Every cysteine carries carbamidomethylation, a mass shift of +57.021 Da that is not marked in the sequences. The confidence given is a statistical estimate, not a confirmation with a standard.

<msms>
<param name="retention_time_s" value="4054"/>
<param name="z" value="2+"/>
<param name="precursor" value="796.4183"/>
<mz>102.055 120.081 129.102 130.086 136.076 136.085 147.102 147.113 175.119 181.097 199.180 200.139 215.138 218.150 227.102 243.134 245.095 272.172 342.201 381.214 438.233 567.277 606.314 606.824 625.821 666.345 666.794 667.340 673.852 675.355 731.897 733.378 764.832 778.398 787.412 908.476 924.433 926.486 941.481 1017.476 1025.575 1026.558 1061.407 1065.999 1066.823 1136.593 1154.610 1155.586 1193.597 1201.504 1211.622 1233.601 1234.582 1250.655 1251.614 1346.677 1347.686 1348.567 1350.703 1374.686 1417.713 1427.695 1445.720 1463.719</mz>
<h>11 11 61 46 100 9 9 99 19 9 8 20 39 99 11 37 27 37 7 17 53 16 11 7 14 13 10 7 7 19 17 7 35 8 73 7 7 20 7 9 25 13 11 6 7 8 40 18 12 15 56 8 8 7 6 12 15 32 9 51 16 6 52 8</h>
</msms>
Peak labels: y1 +K 147.113; y2 +A 218.150; y3 +Y 381.214; y4 +G 438.233; y5 +E 567.277; y6 +V 666.345; y8 +EE 924.433; y10 +LR 1193.597; y11++ +G 625.821; y12++ +V 675.355; y13++ +I 731.897; b2 +EI 243.134; b3 +V 342.201; b8 926.486; b9 +V 1025.575; b10 +E 1154.610; b11 +G 1211.622; b11++ 606.314; b12 +Y 1374.686; b13 +A 1445.720; y1-H2O 129.102; y1-NH3 130.086; y2-H2O 200.139; y11-NH3 1233.601; b8-H2O 908.476; b10-H2O 1136.593; b13-H2O 1427.695; a1 102.055; a2 215.138; prec-H2O++ 787.412; Imm-Y 136.076
Peptide: EIVGLREEVEGYAK (99%)
Modifications: none
Chemical formula: C70H114N18O24
Matched intensity: 71%
Backbone bonds with an ion: 11 of 13
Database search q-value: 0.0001
Organism: Marchantia polymorpha

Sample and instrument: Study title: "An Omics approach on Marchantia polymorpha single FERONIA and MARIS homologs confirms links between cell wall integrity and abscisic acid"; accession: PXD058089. The sample analysed here came from Marchantia polymorpha. Conditions of this sample: run type: fraction series; material: thallus with rhizoids; pooled conditions: Tak-1, Tak-2, Mpfer-1, Mpmri-1; extract: strong cation exchange fractionation; fraction: SCX fraction 7. Proteins were digested with trypsin. The instrument in this experiment was Q Exactive Plus; ions were fragmented by HCD.